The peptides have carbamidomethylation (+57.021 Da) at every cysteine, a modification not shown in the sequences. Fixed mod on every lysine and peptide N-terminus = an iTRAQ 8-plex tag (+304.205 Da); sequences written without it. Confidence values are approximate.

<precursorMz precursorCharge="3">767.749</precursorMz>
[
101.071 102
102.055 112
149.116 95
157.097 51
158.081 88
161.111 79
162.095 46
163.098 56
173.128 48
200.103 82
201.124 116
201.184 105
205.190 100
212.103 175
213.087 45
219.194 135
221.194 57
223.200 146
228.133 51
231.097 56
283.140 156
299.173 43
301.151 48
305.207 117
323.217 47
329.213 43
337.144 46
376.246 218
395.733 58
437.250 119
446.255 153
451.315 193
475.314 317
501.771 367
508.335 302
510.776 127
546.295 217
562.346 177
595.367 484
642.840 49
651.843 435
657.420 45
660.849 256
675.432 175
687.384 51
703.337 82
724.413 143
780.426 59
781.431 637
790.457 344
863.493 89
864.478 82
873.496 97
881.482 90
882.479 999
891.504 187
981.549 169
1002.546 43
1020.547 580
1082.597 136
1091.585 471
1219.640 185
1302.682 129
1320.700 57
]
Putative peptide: AVSIDTEAQTVTGQ(deam)SGK
Probability: 0.99
Elemental formula: C83[13C]14H165N25[15N]2O36
Theoretical neutral mass: 2300.2321 Da
Explained intensity: 66%
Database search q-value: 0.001
From protein: Pyridine nucleotide-disulfide oxidoreductase domain-containing protein 1 (PTTT1_LOCUS9729, A0A8J9TG59)
Taxon: Phaeodactylum tricornutum
Observed mass: 2300.225 Da
Residues the ladder does not order: none
Interpreted peaks: 882.479 (y6) | 781.431 (y5) | 1020.547 (b7) | 595.367 (y3) | 1091.585 (b8) | 790.457 (b5) | 475.314 (b2) | 508.335 (y2) | 376.246 (b1) | 451.315 (y1) | 891.504 (b6) | 1219.640 (b9) | 562.346 (b3) | 675.432 (b4) | 981.549 (y7) | 283.140 (internal AQT-H2O) | 724.413 (y4) | 1082.597 (y8) | 1302.682 (b10-H2O) | 201.124 (internal SI) | 102.055 (imm. E) | 101.071 (imm. Q) | 873.496 (b6-H2O) | 200.103 (internal AQ) | 864.478 (y6-H2O) | 1320.700 (b10) | 231.097 (internal TE) | 173.128 (internal SI-CO) | 301.151 (internal AQT) | 213.087 (internal TE-H2O) | 657.420 (b4-H2O) | 1002.546 (b7-H2O)

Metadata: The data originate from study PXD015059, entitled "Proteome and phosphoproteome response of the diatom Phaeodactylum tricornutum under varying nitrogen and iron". The sample analysed here came from Phaeodactylum tricornutum. Recorded for this sample: material: cells. The peptides result from digestion with trypsin. Which instrument? LTQ Orbitrap Velos.